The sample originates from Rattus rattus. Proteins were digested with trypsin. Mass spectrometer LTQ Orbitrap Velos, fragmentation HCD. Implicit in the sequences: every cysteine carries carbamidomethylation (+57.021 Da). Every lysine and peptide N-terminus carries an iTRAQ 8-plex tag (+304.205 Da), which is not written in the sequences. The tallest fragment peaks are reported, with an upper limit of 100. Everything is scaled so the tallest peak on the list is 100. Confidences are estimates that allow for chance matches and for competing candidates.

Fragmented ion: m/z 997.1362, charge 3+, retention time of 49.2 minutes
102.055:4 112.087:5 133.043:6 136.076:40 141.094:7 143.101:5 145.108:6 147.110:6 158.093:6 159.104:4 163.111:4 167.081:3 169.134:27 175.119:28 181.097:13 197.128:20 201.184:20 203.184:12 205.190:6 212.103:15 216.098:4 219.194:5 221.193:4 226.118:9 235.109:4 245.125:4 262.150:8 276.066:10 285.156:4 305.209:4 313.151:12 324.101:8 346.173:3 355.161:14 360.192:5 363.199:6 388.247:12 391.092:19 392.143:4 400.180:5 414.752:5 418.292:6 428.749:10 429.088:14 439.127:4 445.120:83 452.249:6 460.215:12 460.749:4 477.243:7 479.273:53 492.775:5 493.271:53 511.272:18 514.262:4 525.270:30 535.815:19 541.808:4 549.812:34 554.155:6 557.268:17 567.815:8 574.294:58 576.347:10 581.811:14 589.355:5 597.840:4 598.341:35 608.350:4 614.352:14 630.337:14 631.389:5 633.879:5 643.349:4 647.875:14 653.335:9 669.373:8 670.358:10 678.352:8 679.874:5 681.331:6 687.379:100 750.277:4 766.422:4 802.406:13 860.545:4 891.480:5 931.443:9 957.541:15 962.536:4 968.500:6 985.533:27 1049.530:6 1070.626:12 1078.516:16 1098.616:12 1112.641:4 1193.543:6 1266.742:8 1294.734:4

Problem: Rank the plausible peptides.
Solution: M[+15.9949]SRPQELPVYCDDFEDLPNTSR
Assignment confidence: 99%

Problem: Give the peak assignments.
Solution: 102.055 is imm E; 112.087 is imm R-NH3; 133.043 is imm C(cam); 136.076 is imm Y; 158.093 is y1-NH3; 175.119 is y1; 245.125 is y2-NH3; 262.150 is y2; 305.209 is cleaved tag; 313.151 is internal PNT; 346.173 is y3-NH3; 355.161 is internal PQE; 360.192 is internal PVY; 363.199 is y3; 391.092 is internal CDD; 392.143 is internal DFE; 400.180 is internal PNTS; 439.127 is internal YCD; 452.249 is b1; 460.215 is y4-NH3; 460.749 is b5++; 477.243 is y4; 525.270 is b6++; 554.155 is internal YCDD; 557.268 is y5-NH3; 574.294 is y5; 581.811 is b7++; 630.337 is b8++; 631.389 is b3-CH4SO; 669.373 is y6-H2O; 670.358 is y6-NH3; 678.352 is b3-NH3; 679.874 is b9++; 687.379 is y6; 750.277 is internal PVYCDD; 802.406 is y7; 931.443 is y8; 985.533 is b6-CH4SO; 1049.530 is b6; 1078.516 is y9; 1098.616 is b7-CH4SO; 1193.543 is y10; 1294.734 is b9-CH4SO

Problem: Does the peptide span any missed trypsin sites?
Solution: No, none.

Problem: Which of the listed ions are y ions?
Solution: y1, y2, y3, y4, y5, y6, y7, y8, y9 and y10.

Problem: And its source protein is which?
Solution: [histone H3]-lysine(36) N-trimethyltransferase (Setd2, A0A8I6AUV5, Rattus norvegicus), residues 1166 to 1187 (shared; other genes: 1).